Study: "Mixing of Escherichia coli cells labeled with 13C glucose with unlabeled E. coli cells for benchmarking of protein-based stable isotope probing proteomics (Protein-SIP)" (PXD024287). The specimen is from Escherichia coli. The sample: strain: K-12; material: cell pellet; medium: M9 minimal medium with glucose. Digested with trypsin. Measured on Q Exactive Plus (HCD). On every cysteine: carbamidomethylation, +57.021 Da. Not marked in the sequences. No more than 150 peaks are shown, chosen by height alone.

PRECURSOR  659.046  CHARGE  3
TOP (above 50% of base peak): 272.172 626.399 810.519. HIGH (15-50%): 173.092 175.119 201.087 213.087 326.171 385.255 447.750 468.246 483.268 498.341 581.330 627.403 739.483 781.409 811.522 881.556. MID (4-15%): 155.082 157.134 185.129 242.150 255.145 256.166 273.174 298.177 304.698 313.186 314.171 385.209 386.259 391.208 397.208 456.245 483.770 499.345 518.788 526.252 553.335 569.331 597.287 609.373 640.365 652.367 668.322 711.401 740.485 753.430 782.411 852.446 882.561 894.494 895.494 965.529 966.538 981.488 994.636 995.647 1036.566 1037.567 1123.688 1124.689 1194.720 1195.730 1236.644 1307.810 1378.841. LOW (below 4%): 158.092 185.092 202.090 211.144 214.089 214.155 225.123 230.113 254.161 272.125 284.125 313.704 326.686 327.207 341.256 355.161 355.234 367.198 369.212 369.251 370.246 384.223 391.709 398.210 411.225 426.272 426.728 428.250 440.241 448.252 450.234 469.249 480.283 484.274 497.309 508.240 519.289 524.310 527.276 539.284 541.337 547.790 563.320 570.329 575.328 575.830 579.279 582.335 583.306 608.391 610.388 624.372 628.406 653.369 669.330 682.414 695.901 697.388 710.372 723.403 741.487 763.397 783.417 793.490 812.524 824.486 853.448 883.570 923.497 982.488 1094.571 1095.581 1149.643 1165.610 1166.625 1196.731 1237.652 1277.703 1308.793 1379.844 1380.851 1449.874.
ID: AEPDIAALAELAALQLLPR (firm)
Modifications: none; Theoretical neutral mass: 1974.1150 Da; Explained intensity: 76%; Bonds covered: 15 of 18; Protein match: Lysine-sensitive aspartokinase 3 (lysC, P08660); Protein positions: 155-173; Residues the ladder does not order: A1-E2, P3-I5
Fragment matches: y2 = 272.172, y5 = 626.399, y7 = 810.519, b8 = 781.409, y3 = 385.255, y8 = 881.556, y6 = 739.483, y4 = 498.341, a2 = 173.092, b2 = 201.087, int(PDIAAL) = 581.330, y1 = 175.119, int(PD) = 213.087, y7 13C = 811.522, int(PDIAA) = 468.246, int(PDI) = 326.171, y5 13C = 627.403, y8 13C = 882.561, b8 13C = 782.411, y9 = 994.636, y11 = 1194.720, int(LQ) = 242.150, y6 13C = 740.485, int(PDIA) = 397.208, y2-NH3 = 255.145, y10 = 1123.688, b10 = 981.488, y2 13C = 273.174, b7 = 668.322, b9 = 852.446, y4 13C = 499.345, int(IA) = 185.129, int(IAA) = 256.166, y3 13C = 386.259, int(IA-CO) = 157.134, b6 = 597.287, int(LAE) = 314.171, y5-NH3 = 609.373, y9 13C = 995.647, y11 13C = 1195.730, b5 = 526.252, y12 = 1307.810, y10 13C = 1124.689, y10-H2O^2 = 553.335, b13 = 1236.644, int(ALQ) = 313.186, int(ALAE) = 385.209, y13 = 1378.841, b12 = 1165.610, y8 13C2 = 883.570, b8-H2O = 763.397, b11 = 1094.571, int(LQL) = 355.234, b10 13C = 982.488, y7 13C2 = 812.524, y7-NH3 = 793.490, int(PDIAAL) 13C = 582.335, int(PD-CO) = 185.092, y2-H2O = 254.161, b6-H2O = 579.279, b5-H2O = 508.240, int(IAAL) = 369.251, b2 13C = 202.090, y6^2 = 370.246, b9 13C = 853.448, b7 13C = 669.330, int(LP) = 211.144, y14 = 1449.874, int(ALQL) = 426.272, b11 13C = 1095.581, b8 13C2 = 783.417, int(LQ-CO) = 214.155, y6 13C2 = 741.487, y5 13C2 = 628.406, y13 13C = 1379.844, b13 13C = 1237.652, y11 13C2 = 1196.731, int(PD) 13C = 214.089, y13 13C2 = 1380.851, y1-NH3 = 158.092, int(PDIA) 13C = 398.210, int(PDIAA) 13C = 469.249, int(AALQ) = 384.223, y5^2 = 313.704